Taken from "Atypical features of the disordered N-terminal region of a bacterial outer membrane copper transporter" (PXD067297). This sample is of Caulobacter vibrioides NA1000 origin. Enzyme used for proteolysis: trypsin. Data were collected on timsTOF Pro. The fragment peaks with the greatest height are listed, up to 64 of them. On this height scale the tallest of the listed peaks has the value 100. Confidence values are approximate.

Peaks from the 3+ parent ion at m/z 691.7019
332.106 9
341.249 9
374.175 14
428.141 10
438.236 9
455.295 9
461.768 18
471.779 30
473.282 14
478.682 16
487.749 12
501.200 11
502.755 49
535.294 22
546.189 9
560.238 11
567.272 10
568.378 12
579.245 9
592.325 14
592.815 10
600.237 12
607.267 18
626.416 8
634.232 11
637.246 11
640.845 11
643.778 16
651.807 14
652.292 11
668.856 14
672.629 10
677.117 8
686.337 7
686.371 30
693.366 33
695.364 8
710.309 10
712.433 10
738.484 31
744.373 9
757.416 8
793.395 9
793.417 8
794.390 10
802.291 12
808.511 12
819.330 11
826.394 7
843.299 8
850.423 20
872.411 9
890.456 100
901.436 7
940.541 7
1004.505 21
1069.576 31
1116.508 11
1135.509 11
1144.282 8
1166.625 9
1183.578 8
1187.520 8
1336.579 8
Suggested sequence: KAIAALGLSDENPTGYDPLK [90%]
PTMs: none
Elemental formula: C92H149N23O31
Calculated mass: 2072.0790 Da
Source protein: Polyribonucleotide nucleotidyltransferase (pnp, B8GWZ0)
Position in protein: 275-294
Species: Caulobacter vibrioides
Neutral mass: 2072.084 Da
Interpreted peaks:
793.417 → y7
890.456 → y8
1004.505 → y9
502.755 → y9 2+
567.272 → y10 2+
455.295 → b5
568.378 → b6
738.484 → b8
940.541 → b10
1069.576 → b11
535.294 → b11 2+
592.325 → b12 2+
640.845 → b13 2+
1116.508 → y10-NH3
872.411 → y17-NH3 2+
461.768 → b10-H2O 2+
850.423 → b17-NH3 2+
332.106 → int(SDE)